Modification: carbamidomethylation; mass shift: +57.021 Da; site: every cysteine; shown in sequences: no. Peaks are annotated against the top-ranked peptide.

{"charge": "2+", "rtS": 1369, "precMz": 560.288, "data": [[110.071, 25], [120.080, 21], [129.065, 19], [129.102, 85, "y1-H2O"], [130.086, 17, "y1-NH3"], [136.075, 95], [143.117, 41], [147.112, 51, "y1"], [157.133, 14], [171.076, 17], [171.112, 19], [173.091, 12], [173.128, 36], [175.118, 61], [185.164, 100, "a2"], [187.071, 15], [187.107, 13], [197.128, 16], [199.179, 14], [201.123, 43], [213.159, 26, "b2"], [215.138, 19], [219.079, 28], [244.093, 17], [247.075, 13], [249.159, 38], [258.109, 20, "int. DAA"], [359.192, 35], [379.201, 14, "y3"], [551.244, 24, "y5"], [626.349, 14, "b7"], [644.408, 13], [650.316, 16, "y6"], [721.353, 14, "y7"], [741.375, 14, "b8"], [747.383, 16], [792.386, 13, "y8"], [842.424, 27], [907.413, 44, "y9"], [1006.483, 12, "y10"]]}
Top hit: LVDAAVGDMTK, probability 99%
PTMs: none | Chemical formula: C47H82N12O17S | Monoisotopic mass: 1118.5642 Da | Explained intensity: 41% | Backbone bonds with an ion: 9 of 10 | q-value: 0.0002 | Precursor neutral mass: 1118.561 Da | Order not shown by the fragments: M9-T10

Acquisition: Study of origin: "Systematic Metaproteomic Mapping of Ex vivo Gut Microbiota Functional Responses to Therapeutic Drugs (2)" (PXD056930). For digestion, trypsin was used. The instrument in this experiment was Orbitrap Exploris 480; ions were fragmented by HCD.